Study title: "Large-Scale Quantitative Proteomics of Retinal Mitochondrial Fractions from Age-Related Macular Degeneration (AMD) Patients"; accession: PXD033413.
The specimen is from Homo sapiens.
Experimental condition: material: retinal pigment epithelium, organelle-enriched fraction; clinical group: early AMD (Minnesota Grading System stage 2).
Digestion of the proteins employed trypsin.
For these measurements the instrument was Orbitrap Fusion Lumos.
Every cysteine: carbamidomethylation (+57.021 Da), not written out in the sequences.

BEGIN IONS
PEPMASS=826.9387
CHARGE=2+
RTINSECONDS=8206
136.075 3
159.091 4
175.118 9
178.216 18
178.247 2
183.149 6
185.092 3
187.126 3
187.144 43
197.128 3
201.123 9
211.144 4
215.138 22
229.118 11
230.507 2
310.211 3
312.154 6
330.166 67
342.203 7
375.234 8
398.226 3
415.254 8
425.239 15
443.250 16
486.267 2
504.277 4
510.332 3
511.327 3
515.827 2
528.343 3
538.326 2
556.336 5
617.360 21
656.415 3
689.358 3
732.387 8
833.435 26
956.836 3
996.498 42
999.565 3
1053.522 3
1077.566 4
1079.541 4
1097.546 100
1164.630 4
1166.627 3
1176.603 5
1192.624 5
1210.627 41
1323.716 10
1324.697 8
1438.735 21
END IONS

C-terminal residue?
It is arginine (R).

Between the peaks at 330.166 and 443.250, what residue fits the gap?
They sit 113.084 apart, and that matches leucine or isoleucine (L/I) (residue mass 113.084).

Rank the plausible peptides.
* TLDLLTYTDLESLR (prob. 99%)

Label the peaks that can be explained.
1097.546 → y9
330.166 → b3
187.144 → a2
996.498 → y8
1210.627 → y10
833.435 → y7
215.138 → b2
617.360 → y5
1438.735 → y12
443.250 → b4
425.239 → b4-H2O
229.118 → internal LD
1323.716 → y11
201.123 → internal SL
175.118 → y1
375.234 → y3
415.254 → a4
732.387 → y6
342.203 → internal LDL
312.154 → b3-H2O
1192.624 → y10-H2O
556.336 → b5
1079.541 → y9-H2O
504.277 → y4
136.075 → imm(Y)
197.128 → b2-H2O
538.326 → b5-H2O
486.267 → y4-H2O

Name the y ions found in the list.
y1, y3, y4, y5, y6, y7, y8, y9, y10, y11 and y12.

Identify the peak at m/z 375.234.
m/z 375.234 represents y3, namely the last 3 residues (SLR), charge 1+.

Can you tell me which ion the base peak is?
m/z 1097.546 corresponds to y9, i.e. the last 9 residues (TYTDLESLR), charge 1+.